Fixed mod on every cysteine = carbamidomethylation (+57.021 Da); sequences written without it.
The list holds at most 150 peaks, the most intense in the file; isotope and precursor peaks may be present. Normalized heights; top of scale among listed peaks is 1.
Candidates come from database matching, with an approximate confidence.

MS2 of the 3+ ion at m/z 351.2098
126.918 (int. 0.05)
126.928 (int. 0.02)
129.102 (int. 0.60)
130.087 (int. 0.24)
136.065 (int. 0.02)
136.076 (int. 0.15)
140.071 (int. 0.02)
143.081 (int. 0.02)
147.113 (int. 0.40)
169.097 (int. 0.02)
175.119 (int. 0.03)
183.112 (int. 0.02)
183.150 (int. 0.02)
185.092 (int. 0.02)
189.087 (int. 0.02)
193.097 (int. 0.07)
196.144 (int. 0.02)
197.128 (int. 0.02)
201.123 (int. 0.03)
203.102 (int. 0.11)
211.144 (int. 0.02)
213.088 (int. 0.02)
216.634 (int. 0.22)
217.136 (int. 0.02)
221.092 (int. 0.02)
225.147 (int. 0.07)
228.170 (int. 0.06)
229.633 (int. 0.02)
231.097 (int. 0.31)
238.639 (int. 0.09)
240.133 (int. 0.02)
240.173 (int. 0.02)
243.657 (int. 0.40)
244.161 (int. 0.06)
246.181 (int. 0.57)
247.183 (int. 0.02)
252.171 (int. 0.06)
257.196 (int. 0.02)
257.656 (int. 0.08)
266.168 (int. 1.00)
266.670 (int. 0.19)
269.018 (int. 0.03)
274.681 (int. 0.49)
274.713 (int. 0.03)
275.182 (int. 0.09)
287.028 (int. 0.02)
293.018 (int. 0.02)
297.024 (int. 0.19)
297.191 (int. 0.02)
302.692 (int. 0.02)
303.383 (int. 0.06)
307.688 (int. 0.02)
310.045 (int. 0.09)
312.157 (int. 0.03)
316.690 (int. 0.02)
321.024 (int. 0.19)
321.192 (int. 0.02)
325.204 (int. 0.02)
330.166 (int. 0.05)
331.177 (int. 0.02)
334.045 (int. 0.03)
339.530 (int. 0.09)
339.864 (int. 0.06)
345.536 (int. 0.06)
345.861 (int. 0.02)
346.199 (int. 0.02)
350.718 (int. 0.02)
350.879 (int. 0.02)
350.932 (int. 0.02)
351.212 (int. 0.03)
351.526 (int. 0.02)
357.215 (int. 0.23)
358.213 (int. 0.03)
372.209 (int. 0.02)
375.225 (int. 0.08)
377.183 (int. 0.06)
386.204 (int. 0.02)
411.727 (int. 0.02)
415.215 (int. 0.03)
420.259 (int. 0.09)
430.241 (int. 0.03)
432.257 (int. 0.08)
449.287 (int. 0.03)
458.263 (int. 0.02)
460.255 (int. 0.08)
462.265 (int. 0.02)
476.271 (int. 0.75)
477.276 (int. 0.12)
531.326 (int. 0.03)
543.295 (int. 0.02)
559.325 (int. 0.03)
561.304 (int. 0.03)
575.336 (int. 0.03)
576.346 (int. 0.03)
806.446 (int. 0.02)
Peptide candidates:
  KKGYVTEVK | 0.99
Elemental formula: C48H82N12O14 | Monoisotopic mass: 1050.6073 Da | Explained intensity: 49% | Bond coverage: 7 of 8 | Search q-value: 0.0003 | Residues the ladder does not order: G3-Y4
Assigned peaks: 129.102 is b2²⁺ | 130.087 is y1-NH3 | 136.076 is imm. Y | 147.113 is y1 | 183.112 is VT-H2O internal | 193.097 is GY-CO internal | 201.123 is VT internal | 203.102 is TE-CO internal | 213.088 is TE-H2O internal | 221.092 is GY internal | 228.170 is y2-H2O | 229.633 is y4-H2O²⁺ | 231.097 is TE internal | 238.639 is y4²⁺ | 240.173 is b2-NH3 | 246.181 is y2 | 247.183 is y2 iso1 | 257.196 is b2 | 297.191 is b3-NH3 | 312.157 is VTE-H2O internal | 330.166 is VTE internal | 345.536 is parent-NH3³⁺ | 351.212 is parent³⁺ | 357.215 is y3-H2O | 375.225 is y3 | 458.263 is y4-H2O | 460.255 is b4-NH3 | 462.265 is y8²⁺ | 476.271 is y4 | 477.276 is y4 iso1 | 559.325 is b5-NH3 | 575.336 is y5 | 576.346 is b5 | 806.446 is b7

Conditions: Proteins were subjected to digestion with trypsin. Fragmentation type: HCD.